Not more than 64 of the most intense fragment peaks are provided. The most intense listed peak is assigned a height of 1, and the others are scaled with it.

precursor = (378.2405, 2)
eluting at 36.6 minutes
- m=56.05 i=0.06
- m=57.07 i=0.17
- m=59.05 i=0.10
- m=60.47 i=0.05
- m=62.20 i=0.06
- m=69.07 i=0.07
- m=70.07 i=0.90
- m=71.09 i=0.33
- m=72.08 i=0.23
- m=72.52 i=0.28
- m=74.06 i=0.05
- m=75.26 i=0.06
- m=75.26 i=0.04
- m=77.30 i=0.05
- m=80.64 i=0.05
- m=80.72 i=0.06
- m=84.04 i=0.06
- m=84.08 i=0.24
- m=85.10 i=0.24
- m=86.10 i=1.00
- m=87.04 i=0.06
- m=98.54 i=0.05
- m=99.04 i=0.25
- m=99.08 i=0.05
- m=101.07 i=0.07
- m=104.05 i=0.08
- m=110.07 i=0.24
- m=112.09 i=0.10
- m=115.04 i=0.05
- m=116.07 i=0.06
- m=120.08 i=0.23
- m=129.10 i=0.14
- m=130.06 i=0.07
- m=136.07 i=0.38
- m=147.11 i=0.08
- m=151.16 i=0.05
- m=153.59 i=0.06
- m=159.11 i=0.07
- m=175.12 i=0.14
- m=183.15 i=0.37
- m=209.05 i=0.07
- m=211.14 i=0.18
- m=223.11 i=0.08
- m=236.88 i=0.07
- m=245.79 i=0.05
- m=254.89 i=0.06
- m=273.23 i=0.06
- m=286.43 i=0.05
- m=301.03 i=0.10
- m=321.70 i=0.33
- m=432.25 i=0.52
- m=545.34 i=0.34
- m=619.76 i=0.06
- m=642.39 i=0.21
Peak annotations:
  175.12 y_1 +R
  432.25 y_4 +SLG
  545.34 y_5 +L
  642.39 y_6 +P
  321.70 y_6²⁺
  211.14 b_2 +IP
  183.15 a_2
  70.07 Imm-P
  86.10 Imm-L/I
  112.09 Imm-R-NH3
What it could be:
  IPLSLGR [high, 85%]
PTMs: none
Chemical formula: C34H62N10O9
Error: -4.9 ppm
Intensity explained: 46%
Bond coverage: 4 of 6
Protein: Uncharacterized protein (NITMOv2_1731, A0A0K2GB05)
Position in protein: 32-38
Taxon: Nitrospira moscoviensis

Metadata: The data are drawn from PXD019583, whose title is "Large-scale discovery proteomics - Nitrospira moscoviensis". Species of origin: Nitrospira moscoviensis. Sample conditions: run type: fraction series; strain: M-1; genome: NZ_CP011801.1; material: cells; medium: NOB mineral salts medium with nitrite; setting: membrane bioreactor, steady state; extract: soluble protein fraction, high pH reversed-phase fractionated; fraction: high pH fraction 6. Proteins were digested with trypsin. MS/MS acquired on Q Exactive.